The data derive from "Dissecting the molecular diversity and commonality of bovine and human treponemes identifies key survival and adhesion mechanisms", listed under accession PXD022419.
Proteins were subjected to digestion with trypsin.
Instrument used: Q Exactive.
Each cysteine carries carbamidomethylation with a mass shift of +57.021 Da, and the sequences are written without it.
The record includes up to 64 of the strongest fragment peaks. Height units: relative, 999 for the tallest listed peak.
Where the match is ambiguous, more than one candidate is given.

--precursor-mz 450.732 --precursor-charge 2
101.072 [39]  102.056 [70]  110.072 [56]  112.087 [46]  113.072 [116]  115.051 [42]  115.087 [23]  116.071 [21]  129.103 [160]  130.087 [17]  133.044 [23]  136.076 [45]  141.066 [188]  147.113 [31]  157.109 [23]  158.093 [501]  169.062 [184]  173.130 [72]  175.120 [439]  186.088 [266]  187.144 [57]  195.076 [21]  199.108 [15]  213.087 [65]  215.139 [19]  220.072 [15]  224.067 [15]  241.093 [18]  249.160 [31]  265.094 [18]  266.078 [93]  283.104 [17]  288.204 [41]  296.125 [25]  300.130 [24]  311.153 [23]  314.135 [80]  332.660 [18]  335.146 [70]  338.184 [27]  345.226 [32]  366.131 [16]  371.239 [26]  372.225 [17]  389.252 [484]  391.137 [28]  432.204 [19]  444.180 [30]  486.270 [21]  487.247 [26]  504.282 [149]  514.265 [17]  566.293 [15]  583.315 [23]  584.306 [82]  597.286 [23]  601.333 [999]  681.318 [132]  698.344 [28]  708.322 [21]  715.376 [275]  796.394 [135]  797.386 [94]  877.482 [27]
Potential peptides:
  NANPDTLR (almost certain, 99%)
Modifications: none
Theoretical neutral mass: 899.4461 Da
Intensity explained: 67%
Bond coverage: 6 of 7
Source protein: Restriction endonuclease type IV Mrr domain-containing protein (HMPREF9195_01052, A0AA87NM58)
Position in protein: 271-278
Order not fixed by the main ion series: N1-A2
Peak labels:
101.072 [39] [?]  102.056 [70] [?]  110.072 [56] [?]  112.087 [46] [imm R-NH3]  113.072 [116] [?]  115.051 [42] [?]  115.087 [23] [?]  116.071 [21] [?]  129.103 [160] [?]  130.087 [17] [?]  133.044 [23] [?]  136.076 [45] [?]  141.066 [188] [?]  147.113 [31] [?]  157.109 [23] [y1-H2O]  158.093 [501] [a2]  169.062 [184] [b2-NH3]  173.130 [72] [?]  175.120 [439] [y1]  186.088 [266] [b2]  187.144 [57] [internal TL-CO]  195.076 [21] [?]  199.108 [15] [?]  213.087 [65] [internal PD]  215.139 [19] [internal TL]  220.072 [15] [?]  224.067 [15] [?]  241.093 [18] [?]  249.160 [31] [?]  265.094 [18] [?]  266.078 [93] [?]  283.104 [17] [b3-NH3]  288.204 [41] [y2]  296.125 [25] [internal PDT-H2O]  300.130 [24] [b3]  311.153 [23] [?]  314.135 [80] [internal PDT]  332.660 [18] [?]  335.146 [70] [?]  338.184 [27] [?]  345.226 [32] [?]  366.131 [16] [?]  371.239 [26] [y3-H2O]  372.225 [17] [y3-NH3]  389.252 [484] [y3]  391.137 [28] [?]  432.204 [19] [?]  444.180 [30] [?]  486.270 [21] [y4-H2O]  487.247 [26] [?]  504.282 [149] [y4]  514.265 [17] [?]  566.293 [15] [?]  583.315 [23] [?]  584.306 [82] [y5-NH3]  597.286 [23] [?]  601.333 [999] [y5]  681.318 [132] [?]  698.344 [28] [y6-NH3]  708.322 [21] [?]  715.376 [275] [y6]  796.394 [135] [?]  797.386 [94] [?]  877.482 [27] [?]